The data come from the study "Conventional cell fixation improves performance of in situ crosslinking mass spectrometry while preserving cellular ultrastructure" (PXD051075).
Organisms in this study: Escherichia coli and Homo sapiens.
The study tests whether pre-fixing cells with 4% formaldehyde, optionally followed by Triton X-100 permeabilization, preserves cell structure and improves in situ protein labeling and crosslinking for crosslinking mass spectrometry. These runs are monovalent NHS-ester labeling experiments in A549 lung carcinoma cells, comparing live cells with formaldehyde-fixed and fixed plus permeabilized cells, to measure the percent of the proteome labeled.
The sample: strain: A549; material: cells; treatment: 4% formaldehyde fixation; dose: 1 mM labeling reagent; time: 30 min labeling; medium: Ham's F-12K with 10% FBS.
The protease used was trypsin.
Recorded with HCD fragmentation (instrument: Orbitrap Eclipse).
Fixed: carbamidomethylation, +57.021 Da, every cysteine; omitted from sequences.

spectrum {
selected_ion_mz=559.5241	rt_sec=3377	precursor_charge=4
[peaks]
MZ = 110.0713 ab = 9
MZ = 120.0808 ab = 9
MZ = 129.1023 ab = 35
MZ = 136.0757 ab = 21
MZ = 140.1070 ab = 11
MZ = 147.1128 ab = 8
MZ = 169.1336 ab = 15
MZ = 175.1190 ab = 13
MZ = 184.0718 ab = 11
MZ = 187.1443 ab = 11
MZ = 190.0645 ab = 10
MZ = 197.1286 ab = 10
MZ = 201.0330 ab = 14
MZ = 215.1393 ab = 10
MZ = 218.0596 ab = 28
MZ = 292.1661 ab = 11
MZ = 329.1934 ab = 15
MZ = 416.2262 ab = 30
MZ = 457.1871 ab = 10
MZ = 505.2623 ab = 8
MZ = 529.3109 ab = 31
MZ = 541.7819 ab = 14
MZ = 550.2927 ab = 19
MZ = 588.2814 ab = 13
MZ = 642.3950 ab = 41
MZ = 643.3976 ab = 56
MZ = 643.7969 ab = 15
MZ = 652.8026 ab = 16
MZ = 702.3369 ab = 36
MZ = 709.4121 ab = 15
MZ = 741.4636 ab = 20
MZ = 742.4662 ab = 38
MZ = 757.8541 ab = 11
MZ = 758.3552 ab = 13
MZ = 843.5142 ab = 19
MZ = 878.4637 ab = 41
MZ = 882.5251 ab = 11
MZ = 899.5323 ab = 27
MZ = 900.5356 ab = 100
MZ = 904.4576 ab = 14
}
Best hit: YKPVTN(deam)QVECHPYLTQEK
Match confidence: 75%
Not ruled out: YKPVTNQ(deam)VECHPYLTQEK (10%); other (15%)
Too few site-determining ions to place the modification firmly.
Observed mass: 2234.067 Da
Peak labels for the first candidate: 110.0713 [imm. H]; 129.1023 [y1-H2O]; 136.0757 [imm. Y]; 147.1128 [y1]; 292.1661 [b2]; 505.2623 [y4]; 588.2814 [y9²⁺]; 643.7969 [y10-H2O²⁺]; 652.8026 [y10²⁺]; 702.3369 [y11²⁺]; 757.8541 [y12-NH3²⁺]; 758.3552 [y12-NH3²⁺ iso1]; 878.4637 [y7]